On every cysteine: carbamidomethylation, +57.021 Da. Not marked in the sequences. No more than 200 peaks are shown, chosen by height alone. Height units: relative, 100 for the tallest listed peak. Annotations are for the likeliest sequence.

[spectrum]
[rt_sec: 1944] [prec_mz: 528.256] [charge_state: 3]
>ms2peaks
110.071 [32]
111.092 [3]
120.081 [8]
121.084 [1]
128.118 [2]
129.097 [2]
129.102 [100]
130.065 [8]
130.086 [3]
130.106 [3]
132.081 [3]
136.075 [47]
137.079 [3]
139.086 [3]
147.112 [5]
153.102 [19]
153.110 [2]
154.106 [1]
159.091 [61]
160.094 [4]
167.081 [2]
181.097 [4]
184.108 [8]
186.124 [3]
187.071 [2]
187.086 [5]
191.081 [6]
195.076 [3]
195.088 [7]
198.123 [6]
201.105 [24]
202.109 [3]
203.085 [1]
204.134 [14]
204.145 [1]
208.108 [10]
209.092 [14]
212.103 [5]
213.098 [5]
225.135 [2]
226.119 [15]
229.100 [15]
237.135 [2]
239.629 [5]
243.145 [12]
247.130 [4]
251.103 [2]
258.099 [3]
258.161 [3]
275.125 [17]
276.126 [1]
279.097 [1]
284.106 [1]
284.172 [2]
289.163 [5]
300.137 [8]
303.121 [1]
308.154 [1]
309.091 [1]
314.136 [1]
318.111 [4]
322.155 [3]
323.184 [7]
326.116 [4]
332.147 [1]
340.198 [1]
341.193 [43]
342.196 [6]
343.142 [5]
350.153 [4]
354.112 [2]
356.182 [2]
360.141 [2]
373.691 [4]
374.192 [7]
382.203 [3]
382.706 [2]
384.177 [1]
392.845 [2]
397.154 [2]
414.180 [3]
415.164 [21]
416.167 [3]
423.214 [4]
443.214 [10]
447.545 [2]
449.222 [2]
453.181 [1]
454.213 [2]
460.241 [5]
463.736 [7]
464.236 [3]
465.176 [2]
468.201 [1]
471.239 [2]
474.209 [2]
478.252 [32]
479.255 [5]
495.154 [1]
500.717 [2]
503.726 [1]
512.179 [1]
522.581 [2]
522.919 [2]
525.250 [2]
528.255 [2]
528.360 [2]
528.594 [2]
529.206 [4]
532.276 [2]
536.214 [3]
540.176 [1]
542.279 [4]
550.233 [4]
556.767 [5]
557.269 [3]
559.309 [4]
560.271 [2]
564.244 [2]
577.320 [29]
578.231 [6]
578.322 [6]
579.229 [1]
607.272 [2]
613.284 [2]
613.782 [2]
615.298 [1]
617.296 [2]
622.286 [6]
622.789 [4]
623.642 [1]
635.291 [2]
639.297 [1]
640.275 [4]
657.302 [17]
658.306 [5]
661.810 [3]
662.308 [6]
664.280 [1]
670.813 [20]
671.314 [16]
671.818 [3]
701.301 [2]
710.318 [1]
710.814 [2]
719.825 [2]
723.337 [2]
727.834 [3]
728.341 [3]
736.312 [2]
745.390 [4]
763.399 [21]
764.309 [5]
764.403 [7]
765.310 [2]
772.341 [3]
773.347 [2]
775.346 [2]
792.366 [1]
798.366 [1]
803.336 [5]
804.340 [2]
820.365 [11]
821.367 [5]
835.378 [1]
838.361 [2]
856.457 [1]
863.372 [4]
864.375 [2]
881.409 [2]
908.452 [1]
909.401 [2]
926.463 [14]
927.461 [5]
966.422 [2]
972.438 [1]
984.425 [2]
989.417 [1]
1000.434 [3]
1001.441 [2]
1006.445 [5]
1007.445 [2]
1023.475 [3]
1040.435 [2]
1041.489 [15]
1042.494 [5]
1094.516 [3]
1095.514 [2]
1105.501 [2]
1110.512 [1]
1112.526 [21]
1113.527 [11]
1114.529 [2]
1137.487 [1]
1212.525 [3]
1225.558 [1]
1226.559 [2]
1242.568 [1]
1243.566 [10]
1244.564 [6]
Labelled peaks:
m/z 147.112: y1
m/z 204.134: y2
m/z 341.193: y3
m/z 478.252: y4
m/z 239.629: y4 2+
m/z 577.320: y5
m/z 289.163: y5 2+
m/z 763.399: y6
m/z 382.203: y6 2+
m/z 926.463: y7
m/z 463.736: y7 2+
m/z 1041.489: y8
m/z 1112.526: y9
m/z 556.767: y9 2+
m/z 1243.566: y10
m/z 622.286: y10 2+
m/z 670.813: y11 2+
m/z 447.545: y11 3+
m/z 727.834: y12 2+
m/z 243.145: b2
m/z 340.198: b3
m/z 471.239: b4
m/z 542.279: b5
m/z 657.302: b6
m/z 820.365: b7
m/z 1006.445: b8
m/z 503.726: b8 2+
m/z 1242.568: b10
m/z 129.102: y1-H2O
m/z 130.086: y1-NH3
m/z 186.124: y2-H2O
m/z 323.184: y3-H2O
m/z 460.241: y4-H2O
m/z 373.691: y6-NH3 2+
m/z 1023.475: y8-H2O
m/z 1094.516: y9-H2O
m/z 661.810: y11-H2O 2+
m/z 225.135: b2-H2O
m/z 226.119: b2-NH3
m/z 454.213: b4-NH3
m/z 525.250: b5-NH3
m/z 639.297: b6-H2O
m/z 640.275: b6-NH3
m/z 803.336: b7-NH3
m/z 989.417: b8-NH3
m/z 710.318: b12-NH3 2+
m/z 792.366: a7
m/z 522.581: prec-NH3 3+
m/z 528.255: prec 3+
m/z 184.108: internal-NP-CO
m/z 187.071: internal-AD
m/z 195.088: internal-HG
m/z 201.105: internal-PM-CO
m/z 203.085: internal-MA
m/z 212.103: internal-NP
m/z 229.100: internal-PM
m/z 237.135: internal-VH
m/z 247.130: internal-HH-CO
m/z 251.103: internal-DY-CO
m/z 275.125: internal-HH
m/z 279.097: internal-DY
m/z 300.137: internal-PMA
m/z 318.111: internal-MAD
m/z 322.155: internal-YW-CO
m/z 332.147: internal-HHG
m/z 343.142: internal-NPM
m/z 350.153: internal-YW
m/z 374.192: internal-VHH
m/z 414.180: internal-NPMA
m/z 415.164: internal-PMAD
m/z 423.214: internal-WVH
m/z 465.176: internal-DYW
m/z 536.214: internal-ADYW
m/z 560.271: internal-WVHH
m/z 564.244: internal-DYWV
m/z 578.231: internal-PMADY
m/z 764.309: internal-PMADYW
m/z 110.071: imm H
m/z 136.075: imm Y
m/z 159.091: imm W
m/z 130.106: y1-H2O iso1
m/z 137.079: imm Y iso1
m/z 160.094: imm W iso1
m/z 202.109: internal-PM-CO iso1
m/z 276.126: internal-HH iso1
m/z 342.196: y3 iso1
m/z 382.706: y6 2+ iso1
m/z 416.167: internal-PMAD iso1
m/z 464.236: y7 2+ iso1
m/z 479.255: y4 iso1
m/z 522.919: prec-NH3 3+ iso1
m/z 528.594: prec 3+ iso1
m/z 557.269: y9 2+ iso1
m/z 578.322: y5 iso1
m/z 579.229: internal-PMADY iso1
m/z 622.789: y10 2+ iso1
m/z 658.306: b6 iso1
m/z 671.314: y11 2+ iso1
m/z 671.818: y11 2+ iso2
m/z 710.814: b12-NH3 2+ iso1
m/z 728.341: y12 2+ iso1
m/z 764.403: y6 iso1
m/z 765.310: internal-PMADYW iso1
m/z 804.340: b7-NH3 iso1
m/z 821.367: b7 iso1
m/z 927.461: y7 iso1
m/z 1007.445: b8 iso1
m/z 1042.494: y8 iso1
m/z 1095.514: y9-H2O iso1
m/z 1113.527: y9 iso1
m/z 1114.529: y9 iso2
m/z 1244.564: y10 iso1
Putative peptide: KNPMADYWVHHGK, very strong
Mods: none
Theoretical neutral mass: 1581.7511 Da
Observed mass: 1581.746 Da
Residues whose order the peaks leave open: none

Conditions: Sample details: organism: Brassica napus; material: rapeseed protein isolate; extract: alkaline extraction, acid precipitation, soluble at pH 7.2, ultrafiltration 3 kDa. Enzyme: trypsin. Measured on Orbitrap Exploris 480 (HCD).